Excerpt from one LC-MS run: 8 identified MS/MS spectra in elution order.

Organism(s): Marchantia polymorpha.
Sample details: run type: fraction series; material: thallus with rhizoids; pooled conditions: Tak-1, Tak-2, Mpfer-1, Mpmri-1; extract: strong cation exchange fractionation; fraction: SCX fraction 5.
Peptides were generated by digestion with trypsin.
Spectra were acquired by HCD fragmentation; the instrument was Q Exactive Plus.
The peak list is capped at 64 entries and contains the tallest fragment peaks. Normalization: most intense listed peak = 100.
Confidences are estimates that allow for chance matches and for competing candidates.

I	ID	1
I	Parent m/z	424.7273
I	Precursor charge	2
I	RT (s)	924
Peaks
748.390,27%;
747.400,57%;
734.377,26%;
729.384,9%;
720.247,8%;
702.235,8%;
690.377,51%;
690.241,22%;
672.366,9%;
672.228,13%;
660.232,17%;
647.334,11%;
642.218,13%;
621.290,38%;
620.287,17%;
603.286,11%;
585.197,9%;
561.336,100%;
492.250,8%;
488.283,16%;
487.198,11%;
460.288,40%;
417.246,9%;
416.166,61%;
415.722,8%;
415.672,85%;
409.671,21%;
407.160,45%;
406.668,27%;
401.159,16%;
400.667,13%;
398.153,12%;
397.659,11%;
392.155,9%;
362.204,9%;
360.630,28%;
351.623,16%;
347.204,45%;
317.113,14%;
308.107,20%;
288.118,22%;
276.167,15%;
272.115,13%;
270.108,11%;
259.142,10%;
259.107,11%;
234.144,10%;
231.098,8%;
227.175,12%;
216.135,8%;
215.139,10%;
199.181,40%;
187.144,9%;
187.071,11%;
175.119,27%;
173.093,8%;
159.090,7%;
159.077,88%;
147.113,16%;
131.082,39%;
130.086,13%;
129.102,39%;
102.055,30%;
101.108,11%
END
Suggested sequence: TGETLATR
ID confidence: almost certain, 99%
Modifications: none; Elemental formula: C34H61N11O14; Source protein: monogalactosyldiacylglycerol synthase (AXG93_3217s1070, A0A176VXL3)
Assignments: y_5 561.336 | b_2 159.077 | y_7 747.400 | y_6 690.377 | y_3 347.204 | y_4 460.288 | a_2 131.082 | immonium E 102.055 | y_1 175.119 | b_3 288.118 | y_2 276.167 | b_3-H2O 270.108 | y_2-NH3 259.142 | y_7-H2O 729.384 | y_6-H2O 672.366 | precursor-H2O^2 415.722

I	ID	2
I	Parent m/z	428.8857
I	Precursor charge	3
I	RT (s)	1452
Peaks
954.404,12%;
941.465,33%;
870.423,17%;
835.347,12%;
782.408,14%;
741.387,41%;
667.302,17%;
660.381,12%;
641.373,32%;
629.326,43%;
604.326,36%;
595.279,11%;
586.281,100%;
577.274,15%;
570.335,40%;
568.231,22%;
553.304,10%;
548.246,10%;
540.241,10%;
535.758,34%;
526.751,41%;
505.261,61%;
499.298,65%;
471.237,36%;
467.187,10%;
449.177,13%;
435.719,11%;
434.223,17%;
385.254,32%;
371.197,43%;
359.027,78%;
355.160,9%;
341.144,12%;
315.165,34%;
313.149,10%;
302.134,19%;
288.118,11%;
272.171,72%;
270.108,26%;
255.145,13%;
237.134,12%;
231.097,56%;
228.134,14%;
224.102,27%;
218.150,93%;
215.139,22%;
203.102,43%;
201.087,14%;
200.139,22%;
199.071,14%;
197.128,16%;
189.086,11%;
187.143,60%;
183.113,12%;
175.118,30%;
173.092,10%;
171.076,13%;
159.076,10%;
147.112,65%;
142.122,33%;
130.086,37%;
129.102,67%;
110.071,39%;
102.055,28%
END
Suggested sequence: ITEAEHVASEAK
ID confidence: almost certain, 99%
Modifications: none; Elemental formula: C54H89N15O21
Assignments: y_11^2 586.281 | y_2 218.150 | y_1-H2O 129.102 | y_1 147.112 | y_5 505.261 | a_2 187.143 | int. TE 231.097 | int. TE-CO 203.102 | y_7^2 371.197 | y_7 741.387 | y_10-H2O^2 526.751 | immonium H 110.071 | y_1-NH3 130.086 | y_9^2 471.237 | y_6 604.326 | y_10^2 535.758 | y_9 941.465 | immonium E 102.055 | int. ASE-H2O 270.108 | b_2 215.139 | y_2-H2O 200.139 | int. TEA 302.134 | y_8 870.423 | y_4 434.223 | b_2-H2O 197.128 | y_11-H2O^2 577.274 | int. EA 201.087 | int. HV 237.134 | int. ASE 288.118 | y_8^2 435.719 | int. EAEH 467.187 | int. AS 159.076 | int. EA-CO 173.092

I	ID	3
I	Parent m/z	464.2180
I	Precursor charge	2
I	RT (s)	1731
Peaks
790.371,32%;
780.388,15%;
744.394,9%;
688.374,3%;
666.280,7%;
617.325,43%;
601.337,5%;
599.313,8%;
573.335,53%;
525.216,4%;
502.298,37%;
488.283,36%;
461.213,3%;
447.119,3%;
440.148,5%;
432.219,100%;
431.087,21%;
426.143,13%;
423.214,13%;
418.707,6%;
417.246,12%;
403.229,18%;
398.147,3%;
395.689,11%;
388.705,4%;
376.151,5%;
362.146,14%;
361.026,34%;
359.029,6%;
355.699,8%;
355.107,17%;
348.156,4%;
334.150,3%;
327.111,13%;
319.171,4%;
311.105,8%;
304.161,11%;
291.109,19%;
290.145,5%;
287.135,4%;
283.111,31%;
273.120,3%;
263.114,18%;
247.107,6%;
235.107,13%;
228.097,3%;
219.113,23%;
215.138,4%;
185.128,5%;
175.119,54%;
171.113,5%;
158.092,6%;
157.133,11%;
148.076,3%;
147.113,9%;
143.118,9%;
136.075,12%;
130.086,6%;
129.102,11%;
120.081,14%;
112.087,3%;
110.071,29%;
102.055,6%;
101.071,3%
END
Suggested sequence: M[Oxidation]YEALER
ID confidence: almost certain, 99%
Modifications: oxidation on M1; Elemental formula: C39H62N10O14S
Assignments: precursor-CH4SO^2 432.219 | y_1 175.119 | y_5 617.325 | y_4 488.283 | a_2 283.111 | y_6 780.388 | immonium Y 136.075 | y_3 417.246 | y_2 304.161 | y_5-H2O 599.313 | b_2 311.105 | immonium E 102.055 | b_2-CH4SO 247.107 | y_1-NH3 158.092 | b_3 440.148 | b_3-CH4SO 376.151 | y_2-NH3 287.135 | immonium R-NH3 112.087

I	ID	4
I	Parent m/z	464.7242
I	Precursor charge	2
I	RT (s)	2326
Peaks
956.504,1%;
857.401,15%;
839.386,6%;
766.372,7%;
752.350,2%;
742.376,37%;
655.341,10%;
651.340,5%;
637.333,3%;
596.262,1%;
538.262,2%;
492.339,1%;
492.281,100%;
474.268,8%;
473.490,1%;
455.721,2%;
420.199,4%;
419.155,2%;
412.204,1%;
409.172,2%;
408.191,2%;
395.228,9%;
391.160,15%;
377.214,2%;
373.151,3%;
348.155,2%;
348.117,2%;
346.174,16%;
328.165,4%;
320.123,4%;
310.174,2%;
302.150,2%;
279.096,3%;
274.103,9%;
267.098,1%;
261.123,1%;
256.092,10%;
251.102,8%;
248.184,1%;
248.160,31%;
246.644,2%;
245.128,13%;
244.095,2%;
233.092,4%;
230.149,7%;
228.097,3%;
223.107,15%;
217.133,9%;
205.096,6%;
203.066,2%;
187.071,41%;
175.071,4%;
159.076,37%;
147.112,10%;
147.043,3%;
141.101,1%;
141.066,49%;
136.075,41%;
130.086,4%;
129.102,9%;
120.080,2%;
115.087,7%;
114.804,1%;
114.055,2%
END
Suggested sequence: ADSYPFTK
ID confidence: almost certain, 99%
Modifications: none; Elemental formula: C43H61N9O14
Assignments: y_4 492.281 | immonium Y 136.075 | b_2 187.071 | y_6 742.376 | a_2 159.076 | y_2 248.160 | int. PFT 346.174 | int. SY-CO 223.107 | y_7 857.401 | int. PF 245.128 | y_1 147.112 | b_3-H2O 256.092 | y_5 655.341 | y_1-H2O 129.102 | b_3 274.103 | int. PF-CO 217.133 | y_3 395.228 | int. SY 251.102 | y_4-H2O 474.268 | y_2-H2O 230.149 | y_7-H2O 839.386 | y_1-NH3 130.086 | int. SY-H2O 233.092 | int. PFT-H2O 328.165 | y_7-H2O^2 420.199 | int. DS-CO 175.071 | y_5-H2O 637.333 | int. DS 203.066 | immonium F 120.080 | y_4^2 246.644 | int. SYP 348.155 | int. YPF 408.191 | b_4-H2O 419.155 | precursor-H2O^2 455.721 | y_3-H2O 377.214 | int. YP 261.123

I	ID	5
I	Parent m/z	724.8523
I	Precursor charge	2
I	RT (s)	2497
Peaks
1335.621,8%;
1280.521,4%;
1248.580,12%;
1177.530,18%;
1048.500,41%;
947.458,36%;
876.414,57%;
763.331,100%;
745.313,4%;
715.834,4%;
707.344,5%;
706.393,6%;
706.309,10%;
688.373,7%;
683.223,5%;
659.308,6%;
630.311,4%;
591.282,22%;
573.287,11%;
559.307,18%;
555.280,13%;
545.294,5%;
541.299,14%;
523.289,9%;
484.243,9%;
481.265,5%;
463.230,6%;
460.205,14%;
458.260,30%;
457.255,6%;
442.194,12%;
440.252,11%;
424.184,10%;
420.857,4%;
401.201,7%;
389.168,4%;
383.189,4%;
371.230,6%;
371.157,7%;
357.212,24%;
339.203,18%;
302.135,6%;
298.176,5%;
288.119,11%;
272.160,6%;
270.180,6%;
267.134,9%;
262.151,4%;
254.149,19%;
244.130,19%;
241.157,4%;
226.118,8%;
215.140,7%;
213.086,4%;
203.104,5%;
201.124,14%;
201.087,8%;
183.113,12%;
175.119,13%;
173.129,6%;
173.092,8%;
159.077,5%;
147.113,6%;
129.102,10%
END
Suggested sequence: ISAETALGDQSNSR
ID confidence: almost certain, 99%
Modifications: none; Elemental formula: C57H97N19O25; Source protein: Photolyase/cryptochrome alpha/beta domain-containing protein (AXG93_473s1220, A0A176W3P9)
Assignments: y_7 763.331 | y_8 876.414 | y_10 1048.500 | y_9 947.458 | y_5 591.282 | b_3-H2O 254.149 | y_11 1177.530 | b_2 201.124 | b_6-H2O 555.280 | y_1 175.119 | b_2-H2O 183.113 | y_12 1248.580 | b_6 573.287 | int. SAE 288.119 | y_6 706.309 | b_5-H2O 484.243 | int. AE 201.087 | y_13 1335.621 | int. TA 173.092 | b_4 401.201 | a_2 173.129 | y_4 463.230 | y_13-H2O^2 659.308 | int. AET 302.135 | b_3 272.160 | a_6 545.294 | int. SA 159.077 | int. SAET 389.168 | precursor-H2O^2 715.834 | y_7-H2O 745.313 | y_2 262.151 | b_4-H2O 383.189

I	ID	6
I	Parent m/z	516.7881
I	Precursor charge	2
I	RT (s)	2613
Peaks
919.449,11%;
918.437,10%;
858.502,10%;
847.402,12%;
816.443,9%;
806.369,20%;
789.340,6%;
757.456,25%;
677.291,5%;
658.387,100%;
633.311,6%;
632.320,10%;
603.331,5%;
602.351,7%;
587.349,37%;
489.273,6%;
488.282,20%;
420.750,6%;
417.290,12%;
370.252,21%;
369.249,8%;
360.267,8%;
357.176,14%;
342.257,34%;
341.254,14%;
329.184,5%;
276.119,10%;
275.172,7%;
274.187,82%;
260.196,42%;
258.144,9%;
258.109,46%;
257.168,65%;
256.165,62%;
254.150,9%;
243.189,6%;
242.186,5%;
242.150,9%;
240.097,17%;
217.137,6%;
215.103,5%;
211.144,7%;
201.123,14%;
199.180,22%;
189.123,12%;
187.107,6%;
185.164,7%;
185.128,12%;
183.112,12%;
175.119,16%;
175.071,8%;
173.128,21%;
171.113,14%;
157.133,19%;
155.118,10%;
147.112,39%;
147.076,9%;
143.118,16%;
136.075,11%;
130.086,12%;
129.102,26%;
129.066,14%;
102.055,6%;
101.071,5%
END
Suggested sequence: SSTVAVVDVR
ID confidence: almost certain, 99%
Modifications: none; Elemental formula: C43H77N13O16; Source protein: arsenate reductase (glutathione/glutaredoxin) (AXG93_2960s1430, A0A176W7K0)
Assignments: y_6 658.387 | y_2 274.187 | b_3-H2O 258.109 | y_5 587.349 | y_7 757.456 | y_4 488.282 | y_1 175.119 | b_4-H2O 357.176 | y_8 858.502 | b_3 276.119 | a_2 147.076 | int. VAVV 369.249 | b_2 175.071 | y_8-H2O^2 420.750

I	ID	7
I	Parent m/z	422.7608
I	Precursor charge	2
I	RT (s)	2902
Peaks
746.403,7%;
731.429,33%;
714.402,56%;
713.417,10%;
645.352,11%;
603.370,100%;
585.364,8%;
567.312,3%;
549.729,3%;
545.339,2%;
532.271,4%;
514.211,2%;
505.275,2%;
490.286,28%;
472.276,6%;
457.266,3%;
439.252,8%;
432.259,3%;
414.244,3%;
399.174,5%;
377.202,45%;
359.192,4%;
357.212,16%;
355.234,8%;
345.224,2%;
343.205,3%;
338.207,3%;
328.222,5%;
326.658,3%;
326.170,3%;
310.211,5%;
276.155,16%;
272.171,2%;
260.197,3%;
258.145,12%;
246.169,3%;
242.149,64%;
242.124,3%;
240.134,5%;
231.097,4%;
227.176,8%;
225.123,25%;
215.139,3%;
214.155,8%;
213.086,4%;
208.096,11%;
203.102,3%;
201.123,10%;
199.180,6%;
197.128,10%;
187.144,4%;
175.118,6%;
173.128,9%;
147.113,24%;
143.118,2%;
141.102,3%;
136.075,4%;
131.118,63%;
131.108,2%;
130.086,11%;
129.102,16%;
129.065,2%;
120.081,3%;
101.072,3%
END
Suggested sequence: LQLLTEK
ID confidence: almost certain, 99%
Modifications: none; Elemental formula: C38H69N9O12
Assignments: y_5 603.370 | b_2 242.149 | y_6-NH3 714.402 | y_3 377.202 | y_6 731.429 | y_4 490.286 | b_2-NH3 225.123 | y_1 147.113 | y_1-H2O 129.102 | y_2 276.155 | y_6-H2O^2 357.212 | y_2-H2O 258.145 | y_1-NH3 130.086 | y_6-H2O 713.417 | int. LT-H2O 197.128 | int. LL 227.176 | y_5-H2O 585.364 | a_2 214.155 | b_3 355.234 | int. LL-CO 199.180 | y_4-H2O 472.276 | int. LLT 328.222 | int. LLT-H2O 310.211 | int. TE 231.097 | y_3-H2O 359.192 | int. LT-CO 187.144 | int. TE-H2O 213.086 | int. LT 215.139 | b_3-NH3 338.207 | int. LLTE 457.266 | immonium Q 101.072 | precursor-NH3^2 414.244 | int. TE-CO 203.102

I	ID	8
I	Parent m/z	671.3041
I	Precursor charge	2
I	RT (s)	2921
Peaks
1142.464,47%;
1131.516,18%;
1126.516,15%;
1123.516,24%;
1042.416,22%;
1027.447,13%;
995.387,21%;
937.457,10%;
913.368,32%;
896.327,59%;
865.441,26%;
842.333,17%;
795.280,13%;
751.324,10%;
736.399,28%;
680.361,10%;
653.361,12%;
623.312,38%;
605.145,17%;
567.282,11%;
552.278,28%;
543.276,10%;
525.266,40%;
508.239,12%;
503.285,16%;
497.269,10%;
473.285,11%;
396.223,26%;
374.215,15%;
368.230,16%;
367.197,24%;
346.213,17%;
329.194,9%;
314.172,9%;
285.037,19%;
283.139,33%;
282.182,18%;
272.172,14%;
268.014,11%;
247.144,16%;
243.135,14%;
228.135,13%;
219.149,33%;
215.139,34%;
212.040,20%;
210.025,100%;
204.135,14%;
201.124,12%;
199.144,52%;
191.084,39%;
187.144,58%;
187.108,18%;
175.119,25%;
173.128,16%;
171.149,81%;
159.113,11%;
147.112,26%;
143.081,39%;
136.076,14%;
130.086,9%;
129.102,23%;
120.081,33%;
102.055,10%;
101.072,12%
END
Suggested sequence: SMGEQELQEYK
ID confidence: highly likely, 90%
Close rivals: VVFVTC[Carbamidomethyl]DDEEK selected as M+1 - less likely, 5%
The fragments do not clearly separate these candidates.
Modifications: none; Elemental formula: C56H88N14O22S
Assignments for the leading candidate: a_2 191.084 | y_1 147.112 | y_9 1123.516 | y_1-H2O 129.102 | immonium Y 136.076 | immonium Q 101.072 | y_4 567.282 | y_7 937.457 | immonium E 102.055 | y_5 680.361 | y_1-NH3 130.086